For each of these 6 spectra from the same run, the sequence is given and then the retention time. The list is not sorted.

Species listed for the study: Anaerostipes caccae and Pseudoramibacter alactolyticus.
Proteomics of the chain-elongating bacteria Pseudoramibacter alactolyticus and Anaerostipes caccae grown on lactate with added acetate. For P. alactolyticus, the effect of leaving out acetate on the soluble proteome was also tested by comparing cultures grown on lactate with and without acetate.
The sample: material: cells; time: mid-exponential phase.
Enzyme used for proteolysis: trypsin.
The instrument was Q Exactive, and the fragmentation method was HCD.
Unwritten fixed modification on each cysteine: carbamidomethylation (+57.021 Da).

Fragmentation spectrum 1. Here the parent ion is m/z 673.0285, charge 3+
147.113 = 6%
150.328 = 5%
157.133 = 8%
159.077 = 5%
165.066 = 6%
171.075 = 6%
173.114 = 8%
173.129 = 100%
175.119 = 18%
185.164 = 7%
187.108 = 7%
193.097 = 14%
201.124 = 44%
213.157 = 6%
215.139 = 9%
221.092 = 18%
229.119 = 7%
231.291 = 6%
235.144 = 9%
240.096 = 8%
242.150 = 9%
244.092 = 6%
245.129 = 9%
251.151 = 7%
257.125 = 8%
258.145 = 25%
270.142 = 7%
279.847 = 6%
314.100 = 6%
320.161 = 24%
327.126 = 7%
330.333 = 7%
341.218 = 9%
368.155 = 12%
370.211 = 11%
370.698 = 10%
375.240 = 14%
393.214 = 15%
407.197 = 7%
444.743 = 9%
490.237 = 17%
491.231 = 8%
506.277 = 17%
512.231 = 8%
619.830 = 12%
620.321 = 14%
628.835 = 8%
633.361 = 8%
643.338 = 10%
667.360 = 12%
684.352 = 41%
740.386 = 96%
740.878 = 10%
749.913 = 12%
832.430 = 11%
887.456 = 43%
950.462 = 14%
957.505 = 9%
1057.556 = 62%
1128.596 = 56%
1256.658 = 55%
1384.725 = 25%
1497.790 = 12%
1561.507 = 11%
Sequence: SIGYVIQQAGLFPHMTVR
Conf.: 99%
What each peak is: 173.129 is a2, 175.119 is y1, 193.097 is GY-CO internal, 201.124 is b2, 221.092 is GY internal, 242.150 is IQ internal, 245.129 is y4-NH3^2, 257.125 is QQ internal, 258.145 is b3, 320.161 is GYV internal, 341.218 is VIQ internal, 370.211 is IQQ internal, 370.698 is y6^2, 375.240 is y3, 506.277 is y4, 619.830 is y11-H2O^2, 620.321 is y11-NH3^2, 628.835 is y11^2, 633.361 is b6, 643.338 is y5, 667.360 is precursor-NH3^3, 684.352 is y12-NH3^2, 740.386 is y6, 887.456 is y7, 1057.556 is y9, 1128.596 is y10, 1256.658 is y11, 1384.725 is y12, 1497.790 is y13
RT: 51.7 min

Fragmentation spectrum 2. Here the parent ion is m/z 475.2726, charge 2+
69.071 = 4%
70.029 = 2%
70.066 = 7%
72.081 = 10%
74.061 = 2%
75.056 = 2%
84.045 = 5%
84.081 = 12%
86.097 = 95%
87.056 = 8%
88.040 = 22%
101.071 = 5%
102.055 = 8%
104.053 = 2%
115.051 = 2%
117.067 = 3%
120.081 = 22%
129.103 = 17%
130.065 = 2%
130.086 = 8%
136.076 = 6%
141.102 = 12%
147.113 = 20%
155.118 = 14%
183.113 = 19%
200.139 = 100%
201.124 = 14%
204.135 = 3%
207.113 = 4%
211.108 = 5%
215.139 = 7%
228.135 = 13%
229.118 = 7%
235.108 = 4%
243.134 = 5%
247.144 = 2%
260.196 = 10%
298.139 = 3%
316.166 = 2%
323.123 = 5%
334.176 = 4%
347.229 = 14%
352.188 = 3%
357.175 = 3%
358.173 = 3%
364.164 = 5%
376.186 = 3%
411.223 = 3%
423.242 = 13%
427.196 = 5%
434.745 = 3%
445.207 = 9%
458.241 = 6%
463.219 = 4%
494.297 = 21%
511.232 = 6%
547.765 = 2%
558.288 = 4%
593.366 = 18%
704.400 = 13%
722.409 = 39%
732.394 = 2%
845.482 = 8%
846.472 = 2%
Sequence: NIEVFSLK
Conf.: 99%
What each peak is: 72.081 is imm. V, 84.045 is imm. E-H2O, 84.081 is imm. K-NH3, 86.097 is imm. L/I, 87.056 is a1, 102.055 is imm. E, 120.081 is imm. F, 129.103 is y1-H2O, 130.086 is y1-NH3, 147.113 is y1, 183.113 is SL-H2O internal, 200.139 is a2, 201.124 is SL internal, 207.113 is FS-CO internal, 211.108 is b2-NH3, 215.139 is IE-CO internal, 228.135 is b2, 229.118 is EV internal, 235.108 is FS internal, 243.134 is IE internal, 247.144 is VF internal, 260.196 is y2, 316.166 is VFS-H2O internal, 334.176 is VFS internal, 347.229 is y3, 357.175 is b3, 376.186 is EVF internal, 463.219 is EVFS internal, 494.297 is y4, 593.366 is y5, 704.400 is y6-H2O, 722.409 is y6
RT: 36.0 min

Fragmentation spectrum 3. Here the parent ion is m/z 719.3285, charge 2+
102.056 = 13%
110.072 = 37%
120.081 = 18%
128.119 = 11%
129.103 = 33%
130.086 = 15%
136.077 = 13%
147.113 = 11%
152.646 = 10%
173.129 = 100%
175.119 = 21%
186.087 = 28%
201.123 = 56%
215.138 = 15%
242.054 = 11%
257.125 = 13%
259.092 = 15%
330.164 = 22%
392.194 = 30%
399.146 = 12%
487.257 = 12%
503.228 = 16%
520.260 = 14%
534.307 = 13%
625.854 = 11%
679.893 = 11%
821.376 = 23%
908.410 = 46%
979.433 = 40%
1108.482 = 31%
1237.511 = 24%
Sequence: SLEEASDSVQNMK
Conf.: 99%
What each peak is: 102.056 is imm. E, 129.103 is y1-H2O, 130.086 is y1-NH3, 147.113 is y1, 173.129 is a2, 201.123 is b2, 259.092 is EE internal, 330.164 is b3, 392.194 is y3, 503.228 is y4-NH3, 520.260 is y4, 821.376 is y7, 908.410 is y8, 979.433 is y9, 1108.482 is y10
RT: 21.3 min

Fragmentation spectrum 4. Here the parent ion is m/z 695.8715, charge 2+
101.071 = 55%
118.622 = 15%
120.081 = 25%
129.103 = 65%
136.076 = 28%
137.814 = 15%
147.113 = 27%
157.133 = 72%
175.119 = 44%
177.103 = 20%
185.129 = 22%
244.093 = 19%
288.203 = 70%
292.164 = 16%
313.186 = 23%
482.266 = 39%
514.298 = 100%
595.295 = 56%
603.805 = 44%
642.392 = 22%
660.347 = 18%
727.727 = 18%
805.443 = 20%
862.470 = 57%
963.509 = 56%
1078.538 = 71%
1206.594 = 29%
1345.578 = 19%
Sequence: ALQDTGYKPEIR
Conf.: 99%
What each peak is: 101.071 is imm. Q, 136.076 is imm. Y, 157.133 is a2, 175.119 is y1, 185.129 is b2, 244.093 is QD internal, 288.203 is y2, 292.164 is YK internal, 313.186 is b3, 482.266 is y8^2, 514.298 is y4, 595.295 is y10-NH3^2, 603.805 is y10^2, 642.392 is y5, 660.347 is y11^2, 805.443 is y6, 862.470 is y7, 963.509 is y8, 1078.538 is y9, 1206.594 is y10
RT: 20.5 min

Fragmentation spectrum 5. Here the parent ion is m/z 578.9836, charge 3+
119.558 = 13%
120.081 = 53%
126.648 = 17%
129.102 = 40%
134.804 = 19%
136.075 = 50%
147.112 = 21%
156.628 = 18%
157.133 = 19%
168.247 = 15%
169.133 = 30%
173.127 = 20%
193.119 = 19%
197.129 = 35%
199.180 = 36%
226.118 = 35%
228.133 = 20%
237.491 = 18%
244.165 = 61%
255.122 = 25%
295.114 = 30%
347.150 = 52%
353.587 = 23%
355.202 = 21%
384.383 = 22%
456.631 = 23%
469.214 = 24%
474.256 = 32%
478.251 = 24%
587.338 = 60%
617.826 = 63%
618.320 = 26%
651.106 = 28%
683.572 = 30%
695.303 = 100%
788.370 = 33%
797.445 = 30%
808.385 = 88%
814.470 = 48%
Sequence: HLDEEALINILTEPK
Conf.: 99%
What each peak is: 129.102 is y1-H2O, 147.112 is y1, 244.165 is y2, 355.202 is y3-H2O, 474.256 is y4, 587.338 is y5, 695.303 is b6, 797.445 is y7-NH3, 808.385 is b7, 814.470 is y7
RT: 54.2 min

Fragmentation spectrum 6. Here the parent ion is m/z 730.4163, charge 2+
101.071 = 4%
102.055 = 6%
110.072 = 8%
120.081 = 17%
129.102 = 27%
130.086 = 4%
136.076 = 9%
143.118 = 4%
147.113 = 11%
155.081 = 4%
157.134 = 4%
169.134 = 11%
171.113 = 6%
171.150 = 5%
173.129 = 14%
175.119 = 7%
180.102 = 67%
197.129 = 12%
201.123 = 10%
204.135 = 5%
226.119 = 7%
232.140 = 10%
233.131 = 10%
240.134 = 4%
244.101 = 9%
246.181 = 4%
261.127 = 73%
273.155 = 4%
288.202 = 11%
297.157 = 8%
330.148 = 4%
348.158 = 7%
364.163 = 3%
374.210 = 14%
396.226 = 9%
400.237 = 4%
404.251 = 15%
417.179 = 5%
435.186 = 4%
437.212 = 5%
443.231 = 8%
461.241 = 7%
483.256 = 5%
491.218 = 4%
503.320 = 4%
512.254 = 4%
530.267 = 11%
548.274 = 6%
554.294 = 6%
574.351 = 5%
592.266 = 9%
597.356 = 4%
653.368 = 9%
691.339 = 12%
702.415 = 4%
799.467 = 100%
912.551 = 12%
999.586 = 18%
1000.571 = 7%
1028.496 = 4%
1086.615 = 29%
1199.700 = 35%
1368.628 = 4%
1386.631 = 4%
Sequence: IM(+15.99)LSSLPGAAVSAVK
Conf.: 99%
What each peak is: 129.102 is y1-H2O, 130.086 is y1-NH3, 143.118 is AV-CO internal, 147.113 is y1, 155.081 is PG internal, 171.113 is AV internal, 173.129 is LS-CO internal, 197.129 is b2-CH4SO, 201.123 is LS internal, 226.119 is PGA internal, 233.131 is a2, 246.181 is y2, 261.127 is b2, 297.157 is PGAA internal, 330.148 is M(+15.99)LS-H2O internal, 348.158 is M(+15.99)LS internal, 374.210 is b3, 396.226 is PGAAV internal, 400.237 is y9^2, 404.251 is y4, 443.231 is b4-H2O, 461.241 is b4, 483.256 is PGAAVS internal, 503.320 is y5, 530.267 is b5-H2O, 548.274 is b5, 574.351 is y6, 597.356 is b6-CH4SO, 702.415 is y8, 799.467 is y9, 912.551 is y10, 999.586 is y11, 1086.615 is y12, 1199.700 is y13
RT: 42.2 min